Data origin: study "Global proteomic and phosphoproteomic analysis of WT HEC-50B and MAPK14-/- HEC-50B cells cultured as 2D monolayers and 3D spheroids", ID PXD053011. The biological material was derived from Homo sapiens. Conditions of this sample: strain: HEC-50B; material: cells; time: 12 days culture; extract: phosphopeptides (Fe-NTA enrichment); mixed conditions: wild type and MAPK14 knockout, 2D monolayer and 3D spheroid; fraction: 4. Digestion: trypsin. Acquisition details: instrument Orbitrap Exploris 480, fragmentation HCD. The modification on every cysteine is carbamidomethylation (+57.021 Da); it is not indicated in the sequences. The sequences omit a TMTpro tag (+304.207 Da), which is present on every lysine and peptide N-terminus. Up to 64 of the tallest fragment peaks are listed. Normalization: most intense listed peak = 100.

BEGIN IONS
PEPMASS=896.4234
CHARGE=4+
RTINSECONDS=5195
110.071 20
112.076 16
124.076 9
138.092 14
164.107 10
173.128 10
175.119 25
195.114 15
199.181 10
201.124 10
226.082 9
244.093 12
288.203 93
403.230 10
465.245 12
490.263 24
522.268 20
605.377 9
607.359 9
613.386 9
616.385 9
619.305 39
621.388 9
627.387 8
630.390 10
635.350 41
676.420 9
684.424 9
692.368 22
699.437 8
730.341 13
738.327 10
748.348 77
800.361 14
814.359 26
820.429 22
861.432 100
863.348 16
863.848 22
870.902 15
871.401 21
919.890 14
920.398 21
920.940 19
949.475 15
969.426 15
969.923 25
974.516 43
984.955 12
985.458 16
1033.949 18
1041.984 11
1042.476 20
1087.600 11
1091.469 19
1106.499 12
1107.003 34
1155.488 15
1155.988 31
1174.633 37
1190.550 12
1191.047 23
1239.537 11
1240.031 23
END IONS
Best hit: CGLGQENS(+79.97)DNEHLVENEVSLLLEESDLR
ID confidence: 99%
Modified residues: phosphorylation on S8
Chemical formula: C139[13C]7H238N39[15N]2O59PS
Calculated mass: 3581.6517 Da
Explained intensity: 77%
Cleavages seen: 21 of 27
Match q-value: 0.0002
Protein match: Transcriptional regulator ATRX (ATRX, P46100)
Residues: 627-654
Labelled peaks: H immonium = 110.071, int SL-CO = 173.128, y1 = 175.119, int SL = 201.124, int EN-H2O = 226.082, int EN = 244.093, y2 = 288.203, y3 = 403.230, b1 = 465.245, y4 = 490.263, b2 = 522.268, a3 = 607.359, y5 = 619.305, b3 = 635.350, b4 = 692.368, y6-H2O = 730.341, y6 = 748.348, b12-H3PO4²⁺ = 814.359, b5 = 820.429, y7 = 861.432, b12²⁺ = 863.348, b12²⁺ isotope = 863.848, b13-H3PO4²⁺ = 870.902, b13-H3PO4²⁺ isotope = 871.401, b13²⁺ = 919.890, b13²⁺ isotope = 920.398, b6 = 949.475, b14²⁺ = 969.426, b14²⁺ isotope = 969.923, y8 = 974.516, b15-H3PO4²⁺ = 984.955, b15-H3PO4²⁺ isotope = 985.458, b15²⁺ = 1033.949, b16-H3PO4²⁺ = 1041.984, y9 = 1087.600, b17-H3PO4²⁺ = 1106.499, b17²⁺ = 1155.488, b17²⁺ isotope = 1155.988, y10 = 1174.633, b19-H2O²⁺ = 1239.537, b19-NH3²⁺ = 1240.031